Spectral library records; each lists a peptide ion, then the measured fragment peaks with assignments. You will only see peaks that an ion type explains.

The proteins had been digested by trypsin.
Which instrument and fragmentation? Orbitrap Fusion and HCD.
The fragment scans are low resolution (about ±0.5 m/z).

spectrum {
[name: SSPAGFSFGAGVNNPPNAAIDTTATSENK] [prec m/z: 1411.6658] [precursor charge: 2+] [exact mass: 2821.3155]
"mass","Height","label"
"129.09","119","y1-H2O"
"175.13","137","b2"
"460.12","106","y4-NH3"
"477.18","116","y4"
"547.18","140","b6"
"578.18","96","y5"
"649.32","158","y6"
"781.25","107","b8"
"820.39","115","b9-H2O"
"851.24","95","y8"
"966.30","113","y9 or b11"
"1079.48","167","y10"
"1150.55","999","y11"
"1151.56","789","y11 isotope"
"1221.71","105","y12"
"1293.42","109","b14"
"1324.85","132","y27^2"
"1335.48","107","y13"
"1402.58","155","prec-H2O^2"
"1432.66","102","y14"
"1529.67","337","y15"
"1530.72","210","y15 isotope"
"1643.73","90","y16"
}
Reliability: 99%

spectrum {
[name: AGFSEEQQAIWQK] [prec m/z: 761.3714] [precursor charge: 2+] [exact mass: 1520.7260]
"mass","Height","label"
"120.19","444","F immonium"
"129.11","382","b2 or y1-H2O"
"147.07","288","y1"
"257.11","248","y2-H2O"
"258.14","398","b3-H2O or y2-NH3"
"275.20","318","y2"
"345.16","126","b4-H2O"
"444.23","101","y3-NH3"
"461.18","999","y3"
"462.25","261","y3 isotope"
"474.16","195","b5-H2O"
"574.27","247","y4"
"645.35","342","y5"
"646.31","134","y5 isotope"
"697.26","168","y11^2"
"773.42","218","y6"
"884.46","181","y7-NH3"
"901.43","212","y7"
"1030.46","351","y8"
"1031.44","243","y8 isotope"
"1061.33","133","b10"
"1159.58","223","y9"
"1160.45","132","y9 isotope"
"1246.52","335","y10"
}
Reliability: 99%

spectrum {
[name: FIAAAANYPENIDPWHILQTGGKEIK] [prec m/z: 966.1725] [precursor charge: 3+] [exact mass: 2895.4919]
"mass","Height","label"
"129.06","98","y1-H2O"
"135.98","124","Y immonium"
"147.08","82","y1"
"233.11","453","a2"
"242.17","82","y2-H2O"
"261.16","374","b2"
"332.18","333","b3"
"403.25","141","b4"
"474.36","116","b5"
"545.20","97","b6"
"631.27","102","y6"
"732.34","134","y7"
"753.99","156","y13^2"
"822.35","97","b8"
"860.52","100","y8"
"960.38","128","prec-H2O^3"
"973.47","170","y9"
"1029.17","98","y18-H2O^2"
"1038.18","999","y18^2"
"1086.66","88","y10"
"1119.38","174","y19^2"
"1176.60","217","y20^2"
"1212.25","374","y21^2"
"1247.76","259","y22^2"
"1283.18","167","y23^2"
"1318.82","266","y24^2"
"1621.80","77","y14"
}
Reliability: 98%

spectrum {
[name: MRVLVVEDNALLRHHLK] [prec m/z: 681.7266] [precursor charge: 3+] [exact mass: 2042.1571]
"mass","Height","label"
"129.09","311","y1-H2O"
"260.16","231","y2"
"271.12","132","b2-NH3"
"370.17","121","b3-NH3"
"397.30","210","y3"
"414.26","152","b7^2"
"551.32","226","y9^2"
"586.10","231","y15^3"
"595.42","343","b15^3"
"599.41","257","b5"
"675.92","721","prec-H2O^3"
"755.52","413","b13^2"
"824.06","999","b14^2"
"827.35","340","b7"
"878.58","375","y15^2"
"892.60","721","b15^2"
"942.44","452","b8"
"949.21","417","b16^2"
"1056.55","91","b9"
"1127.52","135","b10"
}
Reliability: 98%

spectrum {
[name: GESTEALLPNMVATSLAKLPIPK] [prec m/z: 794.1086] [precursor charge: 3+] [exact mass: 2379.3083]
"mass","Height","label"
"129.09","316","y1-H2O"
"147.19","123","y1"
"159.05","144","a2"
"187.07","282","b2"
"226.17","112","y2-H2O"
"244.13","573","y2"
"339.22","85","y3-H2O"
"357.18","120","y3"
"454.24","140","y4"
"486.11","79","b5-H2O"
"567.23","107","y5"
"669.47","84","y19^3"
"670.31","99","b7-H2O"
"790.58","999","y15^2"
"847.09","350","y16^2"
"903.55","210","y17^2"
"939.42","181","y18^2"
"966.58","113","y9"
"1003.67","102","y19^2 or b20-H2O^2"
"1067.68","111","y10"
"1138.64","221","y11"
"1139.63","137","y11 isotope"
"1579.82","80","y15"
"1580.86","85","y15 isotope"
}
Reliability: 99%